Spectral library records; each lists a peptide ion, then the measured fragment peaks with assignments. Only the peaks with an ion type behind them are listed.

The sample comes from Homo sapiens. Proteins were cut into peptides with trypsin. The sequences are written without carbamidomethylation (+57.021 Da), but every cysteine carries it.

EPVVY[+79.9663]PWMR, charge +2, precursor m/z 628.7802
(407.226 12%) b(4)-18
(515.734 15%) y(7)^2
(564.258 18%) y(8)^2
(572.268 10%) y(4)-17
(589.291 100%) y(4)
(650.260 7%) b(5)-18
(931.390 11%) y(6)
(1030.447 13%) y(7)
Reliability: 99%

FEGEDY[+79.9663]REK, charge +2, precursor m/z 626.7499
(249.127 2%) a(2)
(277.120 2%) b(2)
(463.181 1%) b(4)
(553.213 5%) y(8)^2
(577.756 1%) p-98^2
(578.211 2%) b(5)
(617.743 3%) p-18^2
(675.287 5%) y(4)
(790.318 2%) y(5)
(919.350 1%) y(6)
(976.379 20%) y(7)
(977.356 1%) b(7)
(1087.406 4%) y(8)-18
(1105.414 5%) y(8)
(1252.489 100%) p
Reliability: 99%

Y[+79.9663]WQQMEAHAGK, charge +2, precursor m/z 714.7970
(402.122 8%) a(2)
(412.233 5%) y(4)
(430.112 4%) b(2)
(483.271 3%) y(5)
(491.234 7%) y(9)-18^2
(491.728 9%) y(9)-17^2
(500.238 2%) y(9)^2
(593.275 2%) y(10)^2
(612.309 9%) y(6)
(686.232 5%) b(4)
(743.353 20%) y(7)
(817.271 6%) b(5)
(871.409 7%) y(8)
(946.324 4%) b(6)
(981.456 6%) y(9)-18
(982.433 6%) y(9)-17
(999.460 6%) y(9)
(1154.410 3%) b(8)
(1428.580 100%) p
Reliability: 99%